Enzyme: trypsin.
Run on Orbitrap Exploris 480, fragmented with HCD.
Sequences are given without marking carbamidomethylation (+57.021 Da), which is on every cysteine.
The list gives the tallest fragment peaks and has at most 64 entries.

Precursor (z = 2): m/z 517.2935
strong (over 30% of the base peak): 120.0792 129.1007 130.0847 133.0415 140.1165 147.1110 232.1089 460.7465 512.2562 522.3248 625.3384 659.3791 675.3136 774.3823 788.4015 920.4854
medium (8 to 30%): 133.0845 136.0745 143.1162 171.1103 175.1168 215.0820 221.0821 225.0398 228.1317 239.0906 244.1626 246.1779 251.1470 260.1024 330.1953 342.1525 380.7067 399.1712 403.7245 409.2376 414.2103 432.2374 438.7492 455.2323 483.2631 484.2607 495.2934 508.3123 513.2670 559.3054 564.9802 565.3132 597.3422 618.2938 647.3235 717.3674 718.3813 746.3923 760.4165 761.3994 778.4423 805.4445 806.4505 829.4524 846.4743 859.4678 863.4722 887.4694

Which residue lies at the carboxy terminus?
Lysine, K.

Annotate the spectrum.
y1 +K (147.1110), y2 +V (246.1779), y3 +Y (409.2376), y4 +L (522.3248), y5 +H (659.3791), y5^2 (330.1953), y6 +F (806.4505), y6^2 (403.7245), y7 +G (863.4722), y7^2 (432.2374), y8 +G (920.4854), y8^2 (460.7465), b2 +LG (171.1103), b3 +G (228.1317), b5 +FH (512.2562), b6 +L (625.3384), b7 +Y (788.4015), b8 +V (887.4694), y1-H2O (129.1007), y1-NH3 (130.0847), a2 (143.1162), a5 (484.2607), a6 (597.3422), a8 (859.4678), internal HL (251.1470), internal GFH (342.1525), internal GGFH (399.1712), internal HLY (414.2103), internal GFHL (455.2323), immonium F (120.0792), immonium Y (136.0745)

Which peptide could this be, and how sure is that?
LGGFHLYVK (99%)